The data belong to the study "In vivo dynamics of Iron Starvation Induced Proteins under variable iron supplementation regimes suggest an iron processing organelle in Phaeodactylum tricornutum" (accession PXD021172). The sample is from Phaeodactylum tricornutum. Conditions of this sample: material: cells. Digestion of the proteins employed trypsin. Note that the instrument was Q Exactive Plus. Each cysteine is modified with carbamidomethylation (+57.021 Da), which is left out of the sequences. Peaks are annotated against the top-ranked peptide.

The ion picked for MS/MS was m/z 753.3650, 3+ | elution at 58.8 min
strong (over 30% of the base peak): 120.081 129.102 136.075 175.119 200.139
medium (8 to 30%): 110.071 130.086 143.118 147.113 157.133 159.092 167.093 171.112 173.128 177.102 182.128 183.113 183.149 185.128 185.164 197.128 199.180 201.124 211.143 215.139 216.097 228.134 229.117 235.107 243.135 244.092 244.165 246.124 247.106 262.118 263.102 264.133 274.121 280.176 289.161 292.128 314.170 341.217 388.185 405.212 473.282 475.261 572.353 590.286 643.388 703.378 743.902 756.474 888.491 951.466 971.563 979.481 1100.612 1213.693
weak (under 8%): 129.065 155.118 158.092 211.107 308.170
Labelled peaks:
m/z 120.08: immonium F
m/z 200.14: a2
m/z 175.12: y1
m/z 228.13: b2
m/z 475.26: y4
m/z 888.49: y8
m/z 341.22: b3
m/z 703.38: y6
m/z 590.29: y5
m/z 158.09: y1-NH3
m/z 211.11: b2-NH3
Peptide matches: {"QVLDFFDFNEDGKIDGKDR": "strong, 90%"}
Modifications: none
Chemical formula: C100H148N26O34
Monoisotopic mass: 2257.0651 Da
Error: +3.6 ppm
Intensity explained: 28%
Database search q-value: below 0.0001
Protein match: EF-hand domain-containing protein (PHATRDRAFT_46364, B7G0Z2)
Taxon: Phaeodactylum tricornutum
Observed mass: 2257.073 Da
Order taken from the database: Q1-V2, D4-D11, G12-K13, G16-D18